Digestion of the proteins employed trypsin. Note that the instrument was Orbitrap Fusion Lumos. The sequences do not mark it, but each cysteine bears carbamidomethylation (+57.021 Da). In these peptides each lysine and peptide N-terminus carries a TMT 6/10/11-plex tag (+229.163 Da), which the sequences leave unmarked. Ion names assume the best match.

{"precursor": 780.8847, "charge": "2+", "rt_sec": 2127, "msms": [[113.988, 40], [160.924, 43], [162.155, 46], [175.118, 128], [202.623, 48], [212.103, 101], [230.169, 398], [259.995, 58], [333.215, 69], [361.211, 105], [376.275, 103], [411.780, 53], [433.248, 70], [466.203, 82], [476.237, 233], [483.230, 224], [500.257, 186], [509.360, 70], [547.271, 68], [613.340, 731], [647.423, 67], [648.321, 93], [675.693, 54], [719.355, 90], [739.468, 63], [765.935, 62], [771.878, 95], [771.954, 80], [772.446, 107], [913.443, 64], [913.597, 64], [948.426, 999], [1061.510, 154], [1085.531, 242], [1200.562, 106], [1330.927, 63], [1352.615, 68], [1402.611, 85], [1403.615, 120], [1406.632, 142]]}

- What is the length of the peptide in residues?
  The peptide has 12 residues.

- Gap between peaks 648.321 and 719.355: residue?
  The difference is 71.034, which corresponds to alanine (A), residue mass 71.037.

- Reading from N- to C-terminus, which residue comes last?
  Arginine, written R.

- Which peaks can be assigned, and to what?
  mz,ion
175.118,y1
500.257,y4
613.340,y5
913.443,y8
1085.531,y10
1200.562,y11
361.211,b1
476.237,b2
547.271,b3
648.321,b4
719.355,b5
948.426,b7
1061.510,b8
483.230,y4-NH3
333.215,a1
771.878,precursor-H2O(2+)
212.103,int. PN
230.169,cleaved tag

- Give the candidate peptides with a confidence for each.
    MDATANDIPNNR (prob. 99%)

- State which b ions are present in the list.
  b1, b2, b3, b4, b5, b7 and b8.